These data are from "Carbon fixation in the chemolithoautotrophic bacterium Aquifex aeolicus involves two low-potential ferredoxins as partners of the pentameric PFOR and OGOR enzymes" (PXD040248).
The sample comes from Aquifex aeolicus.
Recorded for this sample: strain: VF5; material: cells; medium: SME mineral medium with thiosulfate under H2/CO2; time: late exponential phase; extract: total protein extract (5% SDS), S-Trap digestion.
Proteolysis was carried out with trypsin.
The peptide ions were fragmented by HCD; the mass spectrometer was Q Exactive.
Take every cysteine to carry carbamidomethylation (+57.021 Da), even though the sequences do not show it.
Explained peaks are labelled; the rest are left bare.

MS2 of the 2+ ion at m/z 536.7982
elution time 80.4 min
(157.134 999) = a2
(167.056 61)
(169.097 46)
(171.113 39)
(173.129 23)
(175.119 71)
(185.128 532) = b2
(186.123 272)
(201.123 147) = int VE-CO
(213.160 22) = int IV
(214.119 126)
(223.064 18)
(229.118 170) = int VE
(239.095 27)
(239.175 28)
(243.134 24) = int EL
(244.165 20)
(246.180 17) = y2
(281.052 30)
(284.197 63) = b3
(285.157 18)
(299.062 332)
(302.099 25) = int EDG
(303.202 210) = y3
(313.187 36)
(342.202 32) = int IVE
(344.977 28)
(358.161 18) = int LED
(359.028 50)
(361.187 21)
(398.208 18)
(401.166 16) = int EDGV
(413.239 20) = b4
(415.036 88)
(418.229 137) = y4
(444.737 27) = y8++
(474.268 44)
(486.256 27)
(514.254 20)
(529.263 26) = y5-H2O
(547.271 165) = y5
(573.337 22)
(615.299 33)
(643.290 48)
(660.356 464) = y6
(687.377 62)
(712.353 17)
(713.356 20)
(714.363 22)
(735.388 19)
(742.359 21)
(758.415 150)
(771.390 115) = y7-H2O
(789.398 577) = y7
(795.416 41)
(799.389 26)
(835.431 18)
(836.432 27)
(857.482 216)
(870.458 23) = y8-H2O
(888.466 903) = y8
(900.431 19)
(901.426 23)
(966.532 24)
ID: AIVELEDGVK (secure)
Mass error: +0.6 ppm
Share of listed intensity explained: 68%
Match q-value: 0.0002
Protein match: Small ribosomal subunit protein bS1 (rpsA, O67462)
Organism: Aquifex aeolicus
Observed mass: 1071.582 Da